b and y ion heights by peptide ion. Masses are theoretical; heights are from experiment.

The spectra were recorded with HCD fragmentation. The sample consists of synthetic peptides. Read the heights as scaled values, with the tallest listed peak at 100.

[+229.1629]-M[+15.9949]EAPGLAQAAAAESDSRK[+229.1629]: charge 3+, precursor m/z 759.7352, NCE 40
266.692 = 4% = y2++
310.208 = 100% = y3++
367.722 = 5% = y4++
376.276 = 55% = y1+
377.206 = 10% = b1+
411.238 = 19% = y5++
475.759 = 2% = y6++
506.248 = 21% = b2+
511.277 = 4% = y7++
532.377 = 3% = y2+
546.796 = 9% = y8++
577.285 = 37% = b3+
582.315 = 9% = y9++
617.833 = 11% = y10++
619.409 = 78% = y3+
681.862 = 9% = y11++
731.360 = 43% = b5+
734.436 = 8% = y4+
773.923 = 5% = y13++
802.434 = 9% = y14++
821.468 = 21% = y5+
844.444 = 26% = b6+
850.960 = 52% = y15++
886.479 = 16% = y16++
915.481 = 23% = b7+
950.510 = 19% = y6+
951.000 = 6% = y17++
1021.548 = 35% = y7+
1043.539 = 3% = b8+
1092.585 = 42% = y8+
1163.622 = 43% = y9+
1234.659 = 39% = y10+
1362.718 = 20% = y11+
1433.755 = 21% = y12+
1543.762 = 12% = b14+
1603.860 = 8% = y14+
1700.913 = 15% = y15+
1900.993 = 5% = y17+

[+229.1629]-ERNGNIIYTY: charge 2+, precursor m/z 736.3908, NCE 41
182.081 = 27% = y1+
283.129 = 22% = y2+
359.213 = 10% = b1+
400.714 = 100% = b5++
457.256 = 44% = b6++
513.798 = 26% = b7++
515.314 = 7% = b2+
595.330 = 6% = b8++
629.357 = 4% = b3+
686.378 = 5% = b4+
800.421 = 79% = b5+
913.505 = 45% = b6+
1026.589 = 12% = b7+
1113.569 = 2% = y9+

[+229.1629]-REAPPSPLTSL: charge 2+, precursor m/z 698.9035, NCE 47
132.102 = 38% = y1+
219.134 = 65% = y2+
386.271 = 69% = b1+
390.732 = 100% = b5++
434.248 = 100% = b6++
482.774 = 65% = b7++
515.314 = 55% = b2+
530.318 = 10% = y5+
539.316 = 24% = b8++
586.351 = 55% = b3+
589.840 = 3% = b9++
683.404 = 14% = b4+
780.457 = 7% = b5+
811.456 = 7% = y8+
867.489 = 62% = b6+

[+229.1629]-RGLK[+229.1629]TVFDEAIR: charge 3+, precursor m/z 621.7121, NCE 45
175.119 = 100% = y1+
288.203 = 7% = y2+
359.240 = 23% = y3+
386.271 = 11% = b1+
457.321 = 4% = b4++
488.283 = 59% = y4+
507.845 = 4% = b5++
556.377 = 7% = b3+
557.379 = 5% = b6++
603.310 = 4% = y5+
630.913 = 5% = b7++
688.427 = 41% = b8++
739.432 = 10% = y11++
750.378 = 7% = y6+
752.948 = 10% = b9++
849.446 = 4% = y7+
950.494 = 4% = y8+
1375.846 = 3% = b8+